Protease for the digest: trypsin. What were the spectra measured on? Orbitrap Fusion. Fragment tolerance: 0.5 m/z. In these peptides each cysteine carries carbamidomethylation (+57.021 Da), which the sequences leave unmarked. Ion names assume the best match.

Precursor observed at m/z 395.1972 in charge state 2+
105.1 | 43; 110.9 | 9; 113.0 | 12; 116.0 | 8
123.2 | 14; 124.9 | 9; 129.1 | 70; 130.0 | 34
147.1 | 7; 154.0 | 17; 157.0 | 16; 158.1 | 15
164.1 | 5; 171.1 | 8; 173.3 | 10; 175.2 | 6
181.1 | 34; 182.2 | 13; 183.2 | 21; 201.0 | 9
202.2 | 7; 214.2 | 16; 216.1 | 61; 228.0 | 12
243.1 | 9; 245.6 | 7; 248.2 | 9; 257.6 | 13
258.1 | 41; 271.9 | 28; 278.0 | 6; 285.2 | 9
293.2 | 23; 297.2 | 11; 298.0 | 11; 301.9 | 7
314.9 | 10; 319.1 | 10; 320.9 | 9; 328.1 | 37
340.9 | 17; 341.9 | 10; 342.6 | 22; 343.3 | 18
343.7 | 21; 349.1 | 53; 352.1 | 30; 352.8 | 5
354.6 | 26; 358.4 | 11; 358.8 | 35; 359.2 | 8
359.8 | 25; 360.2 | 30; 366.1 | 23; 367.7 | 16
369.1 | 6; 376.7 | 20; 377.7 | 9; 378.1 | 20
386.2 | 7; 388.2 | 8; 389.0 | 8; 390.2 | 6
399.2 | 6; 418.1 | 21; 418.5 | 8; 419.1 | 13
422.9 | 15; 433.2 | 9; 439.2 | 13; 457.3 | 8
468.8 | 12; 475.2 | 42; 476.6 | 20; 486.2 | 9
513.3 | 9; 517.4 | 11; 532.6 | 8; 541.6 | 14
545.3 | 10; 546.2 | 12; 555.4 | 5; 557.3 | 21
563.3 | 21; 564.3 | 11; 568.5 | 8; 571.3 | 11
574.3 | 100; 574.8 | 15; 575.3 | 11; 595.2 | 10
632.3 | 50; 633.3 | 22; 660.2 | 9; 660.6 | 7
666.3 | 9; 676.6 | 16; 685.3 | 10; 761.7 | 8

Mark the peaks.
{"175.2": "y1", "360.2": "y3", "475.2": "y4", "574.3": "y5", "216.1": "b2", "457.3": "y4-H2O", "685.3": "y6-NH3", "297.2": "b3-H2O", "386.2": "precursor-H2O^2"}

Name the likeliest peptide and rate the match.
SQVDNAR
Confidence: confident
Lower-ranked matches: none close

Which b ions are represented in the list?
b2.

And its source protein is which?
Proteasome endopeptidase complex (Nmar_0811, A9A5J6), residues 86 to 92.

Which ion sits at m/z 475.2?
The ion y4 accounts for m/z 475.2: the last 4 residues (DNAR), charge 1+.